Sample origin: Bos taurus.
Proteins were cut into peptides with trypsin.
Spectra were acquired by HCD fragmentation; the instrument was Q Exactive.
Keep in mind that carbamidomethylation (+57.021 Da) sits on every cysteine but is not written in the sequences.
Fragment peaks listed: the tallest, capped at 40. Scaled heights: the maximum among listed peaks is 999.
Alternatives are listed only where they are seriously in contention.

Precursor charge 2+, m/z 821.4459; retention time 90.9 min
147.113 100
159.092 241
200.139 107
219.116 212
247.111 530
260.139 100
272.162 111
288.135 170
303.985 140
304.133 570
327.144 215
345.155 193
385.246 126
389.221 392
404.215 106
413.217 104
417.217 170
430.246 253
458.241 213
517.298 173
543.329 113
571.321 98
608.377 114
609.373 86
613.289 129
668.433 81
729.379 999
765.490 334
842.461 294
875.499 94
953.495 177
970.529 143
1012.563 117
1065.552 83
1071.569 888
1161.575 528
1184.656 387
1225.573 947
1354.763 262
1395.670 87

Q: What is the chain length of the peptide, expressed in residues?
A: Residue count: 14.

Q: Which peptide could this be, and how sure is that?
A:
1. WTGLITQLPDIQEK (confident)

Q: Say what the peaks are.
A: 147.113: y1, 404.215: y3, 517.298: y4, 729.379: y6, 842.461: y7, 970.529: y8, 1071.569: y9, 1184.656: y10, 1354.763: y12, 288.135: b2, 345.155: b3, 458.241: b4, 571.321: b5, 413.217: y7-NH3²⁺, 953.495: y8-NH3, 327.144: b3-H2O, 260.139: a2, 430.246: a4, 543.329: a5, 272.162: int TGL, 385.246: int TGLI, 159.092: imm(W)

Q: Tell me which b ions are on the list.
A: b2, b3, b4 and b5.

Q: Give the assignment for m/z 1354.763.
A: The identity of the m/z 1354.763 peak is y12: the last 12 residues (GLITQLPDIQEK), charge 1+.

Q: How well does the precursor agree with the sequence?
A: The computed m/z is 821.4460; the error is therefore -0.1 ppm.